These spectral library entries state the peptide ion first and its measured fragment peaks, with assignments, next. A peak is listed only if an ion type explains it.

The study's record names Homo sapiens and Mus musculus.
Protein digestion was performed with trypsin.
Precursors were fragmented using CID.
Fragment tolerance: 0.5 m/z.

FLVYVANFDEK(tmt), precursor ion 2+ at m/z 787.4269
260.94 7 b(2)
360.30 7 b(3)
376.27 21 y(1)
495.18 10 a(4)
505.25 26 y(2) or b(4)-18
523.36 32 b(4)
607.96 29 y(8)(2+)
620.20 54 y(3)
622.49 24 b(5)
657.47 33 y(9)(2+)
693.29 24 b(6)
767.47 38 y(4)
778.27 21 parent-18(2+)
790.45 9 b(7)-17
881.33 55 y(5)
937.43 17 b(8)-17
952.48 100 y(6)
953.55 7 y(6) 13C
1051.60 25 y(7)
1069.37 13 b(9)
1214.82 26 y(8)
Chance of being right: 99%